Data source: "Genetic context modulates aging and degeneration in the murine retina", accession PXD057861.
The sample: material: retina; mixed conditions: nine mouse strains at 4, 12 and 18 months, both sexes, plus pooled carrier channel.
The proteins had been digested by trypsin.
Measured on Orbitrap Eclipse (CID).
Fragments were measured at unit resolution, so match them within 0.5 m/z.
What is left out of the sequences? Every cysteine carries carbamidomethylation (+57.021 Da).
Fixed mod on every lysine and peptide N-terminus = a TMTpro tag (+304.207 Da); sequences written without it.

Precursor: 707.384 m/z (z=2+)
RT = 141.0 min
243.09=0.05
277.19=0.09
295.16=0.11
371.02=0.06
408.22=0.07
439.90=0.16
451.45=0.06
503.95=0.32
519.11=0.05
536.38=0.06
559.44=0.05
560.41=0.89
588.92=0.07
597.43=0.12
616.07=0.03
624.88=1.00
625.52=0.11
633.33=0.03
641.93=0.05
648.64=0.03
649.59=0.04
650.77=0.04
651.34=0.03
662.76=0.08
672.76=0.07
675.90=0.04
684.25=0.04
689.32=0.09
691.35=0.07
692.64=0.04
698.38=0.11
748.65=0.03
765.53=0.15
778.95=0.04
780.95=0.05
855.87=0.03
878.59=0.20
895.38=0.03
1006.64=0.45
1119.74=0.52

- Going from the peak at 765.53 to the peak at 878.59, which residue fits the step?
  Taking the difference yields 113.06, in agreement with leucine or isoleucine (L/I), residue mass 113.08.

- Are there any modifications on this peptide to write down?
  No.

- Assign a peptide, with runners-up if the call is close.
  TIDMLQIEF
Conf.: 0.99
Also possible: none

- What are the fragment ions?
  277.19	y2-H2O
295.16	y2
408.22	y3
536.38	y4
649.59	y5
698.38	precursor-H2O²⁺
765.53	b4
878.59	b5
895.38	y7
1006.64	b6
1119.74	b7

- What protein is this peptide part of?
  Peripherin-2 (Prph2, P15499), residues 155 to 163.

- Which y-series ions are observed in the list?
  y2, y3, y4, y5 and y7.

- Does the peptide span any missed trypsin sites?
  None present.